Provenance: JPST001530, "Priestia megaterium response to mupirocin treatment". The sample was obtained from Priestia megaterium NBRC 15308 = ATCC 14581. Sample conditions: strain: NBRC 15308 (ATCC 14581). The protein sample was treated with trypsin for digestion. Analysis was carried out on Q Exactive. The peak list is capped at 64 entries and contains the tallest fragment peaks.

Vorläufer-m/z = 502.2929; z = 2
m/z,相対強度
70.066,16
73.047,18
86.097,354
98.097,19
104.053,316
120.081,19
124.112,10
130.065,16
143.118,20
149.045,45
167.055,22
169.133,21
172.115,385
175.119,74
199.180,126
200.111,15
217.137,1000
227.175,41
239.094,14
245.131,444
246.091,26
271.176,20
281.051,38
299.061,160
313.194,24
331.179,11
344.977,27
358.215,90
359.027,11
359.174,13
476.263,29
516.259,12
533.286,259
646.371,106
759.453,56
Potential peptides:
  MLLLGGMIR (confidence 99%)
Modifications: none
Theoretical neutral mass: 1002.5718 Da
Error: -0.6 ppm
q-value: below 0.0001
Organism: Priestia megaterium
Marked peaks: 86.097 (imm(L/I)) | 104.053 (imm(M)) | 175.119 (y1) | 199.180 (internal LL-CO) | 217.137 (a2) | 227.175 (internal LL) | 245.131 (b2) | 246.091 (internal GGM) | 271.176 (y2-NH3) | 358.215 (b3) | 359.174 (internal LGGM) | 476.263 (y4) | 516.259 (y5-NH3) | 533.286 (y5) | 646.371 (y6) | 759.453 (y7)